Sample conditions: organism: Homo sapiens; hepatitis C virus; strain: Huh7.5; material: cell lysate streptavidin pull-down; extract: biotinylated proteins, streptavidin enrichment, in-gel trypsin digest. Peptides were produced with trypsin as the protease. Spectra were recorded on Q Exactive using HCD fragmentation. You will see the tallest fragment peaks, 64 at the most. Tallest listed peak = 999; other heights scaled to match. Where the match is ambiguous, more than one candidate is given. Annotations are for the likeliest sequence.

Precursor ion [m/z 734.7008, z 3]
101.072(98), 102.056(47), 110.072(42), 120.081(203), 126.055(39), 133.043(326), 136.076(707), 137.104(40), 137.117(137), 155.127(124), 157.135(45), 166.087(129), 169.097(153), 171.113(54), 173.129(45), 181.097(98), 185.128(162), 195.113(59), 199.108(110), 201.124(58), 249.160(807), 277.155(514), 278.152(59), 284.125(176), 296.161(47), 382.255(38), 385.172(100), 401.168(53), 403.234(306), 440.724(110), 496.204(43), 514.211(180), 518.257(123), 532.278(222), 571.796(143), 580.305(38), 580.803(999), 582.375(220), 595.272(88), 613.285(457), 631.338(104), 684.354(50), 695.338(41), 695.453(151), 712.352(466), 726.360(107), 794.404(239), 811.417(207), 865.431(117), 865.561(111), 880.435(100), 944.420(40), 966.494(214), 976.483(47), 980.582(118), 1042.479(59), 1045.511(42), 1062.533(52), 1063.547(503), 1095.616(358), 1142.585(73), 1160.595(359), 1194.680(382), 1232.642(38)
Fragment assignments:
| m/z | ion |
|---|---|
| 185.128 | y1 +R(+10) |
| 403.234 | y3 +FA |
| 518.257 | y4 +D |
| 631.338 | y5 +I |
| 794.404 | y6 +Y |
| 865.431 | y7 +A |
| 966.494 | y8 +T |
| 1063.547 | y9 +P |
| 532.278 | y9++ |
| 1160.595 | y10 +P |
| 580.803 | y10++ |
| 613.285 | b6 |
| 712.352 | b7 +V |
| 811.417 | b8 +V |
| 1042.479 | b10 +C(cam)A |
| 1142.585 | y10-H2O |
| 571.796 | y10-H2O++ |
| 595.272 | b6-H2O |
| 684.354 | a7 |
| 169.097 | int PA |
| 171.113 | int PT-CO |
| 181.097 | int PT-H2O |
| 195.113 | int PP |
| 199.108 | int PT |
| 249.160 | int YI-CO |
| 277.155 | int YI |
| 278.152 | int PPT-H2O |
| 284.125 | int PAD |
| 296.161 | int PPT |
| 385.172 | int PADT |
| 514.211 | int PADTE |
| 102.056 | immonium E |
| 120.081 | immonium F |
| 133.043 | immonium C(cam) |
| 136.076 | immonium Y |
Likeliest peptide: VPADTEVVC(cam)APPTAYIDFAR(+10) (98%)
Formula: C92[13C]6H150N20[15N]4O31S; Calculated mass: 2201.0702 Da; Share of listed intensity explained: 75%; Bonds covered: 12 of 19; Residues the ladder does not order: V1-E6, C9-A10, F18-A19